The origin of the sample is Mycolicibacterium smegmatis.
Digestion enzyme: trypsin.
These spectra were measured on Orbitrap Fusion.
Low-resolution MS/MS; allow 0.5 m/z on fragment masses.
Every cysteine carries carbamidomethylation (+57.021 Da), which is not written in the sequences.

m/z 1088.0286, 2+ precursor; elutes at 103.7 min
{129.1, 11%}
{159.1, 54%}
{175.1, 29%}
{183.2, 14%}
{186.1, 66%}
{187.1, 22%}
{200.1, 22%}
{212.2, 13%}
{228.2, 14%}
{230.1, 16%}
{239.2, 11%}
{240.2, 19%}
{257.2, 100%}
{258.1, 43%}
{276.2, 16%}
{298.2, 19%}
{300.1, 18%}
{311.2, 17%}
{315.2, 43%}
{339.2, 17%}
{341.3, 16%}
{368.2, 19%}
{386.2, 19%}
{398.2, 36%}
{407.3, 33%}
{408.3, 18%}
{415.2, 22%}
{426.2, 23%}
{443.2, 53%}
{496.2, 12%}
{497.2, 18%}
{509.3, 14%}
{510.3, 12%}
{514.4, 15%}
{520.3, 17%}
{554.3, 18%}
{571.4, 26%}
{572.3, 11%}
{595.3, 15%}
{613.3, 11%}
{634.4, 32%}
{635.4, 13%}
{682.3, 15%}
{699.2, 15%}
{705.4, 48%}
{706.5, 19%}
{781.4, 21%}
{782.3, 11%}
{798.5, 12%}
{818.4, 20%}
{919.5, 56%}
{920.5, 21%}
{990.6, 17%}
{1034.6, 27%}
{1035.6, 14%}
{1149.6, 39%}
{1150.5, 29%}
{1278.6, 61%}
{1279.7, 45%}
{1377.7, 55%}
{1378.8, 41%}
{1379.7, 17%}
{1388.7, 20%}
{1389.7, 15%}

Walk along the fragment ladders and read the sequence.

Precursor m/z 1088.0286 at 2+ works out to 2174.043 Da neutral mass.

y ions: C-terminus first, starting mass water plus a proton (19.018):
y1 175.1: +156.1 = R
y2 276.2: +101.1 = T
y3 407.3: +131.1 = M
y4 520.3: +113.0 = L/I
y5 634.4: +114.1 = N
y6 705.4: +71.0 = A
y7 818.4: +113.0 = L/I
y8 919.5: +101.1 = T
y9 1034.6: +115.1 = D
y10 1149.6: +115.0 = D
y11 1278.6: +129.0 = E
y12 1377.7: +99.1 = V
Going from the last y ion to the whole peptide (MH+): 797.3 = unidentified residues

b ions in order from the N-terminus, measured from a proton (1.007):
b2 186.1: +185.1 = possibly A + N, or G + K/Q
b3 257.2: +71.1 = A
b4 443.2: +186.0 = W
b5 571.4: +128.2 = K/Q
b6 699.2: +127.8 = K/Q
b7 798.5: +99.3 = V

That gives {185.1}AW(K/Q)(K/Q)VVEDDTLANLMTR; these steps do not settle the rest. L stands for leucine or isoleucine, which have the same mass.

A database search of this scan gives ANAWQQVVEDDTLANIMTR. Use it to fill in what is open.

185.1 = AN (calculated 185.080)
The peptide's calculated mass is 2174.043 Da.

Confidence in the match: 0.99
Marked peaks: 175.1 y1 +R, 276.2 y2 +T, 407.3 y3 +M, 520.3 y4 +I, 634.4 y5 +N, 705.4 y6 +A, 818.4 y7 +L, 919.5 y8 +T, 1034.6 y9 +D, 1149.6 y10 +D, 1278.6 y11 +E, 1377.7 y12 +V, 186.1 b2 +AN, 257.2 b3 +A, 443.2 b4 +W, 571.4 b5 +Q, 699.2 b6 +Q, 798.5 b7 +V, 239.2 b3-H2O, 240.2 b3-NH3, 426.2 b4-NH3, 554.3 b5-NH3, 682.3 b6-NH3, 781.4 b7-NH3, 415.2 a4, 159.1 imm W, 572.3 b5 iso1, 635.4 y5 iso1, 706.5 y6 iso1, 782.3 b7-NH3 iso1, 920.5 y8 iso1, 1035.6 y9 iso1, 1150.5 y10 iso1, 1279.7 y11 iso1, 1378.8 y12 iso1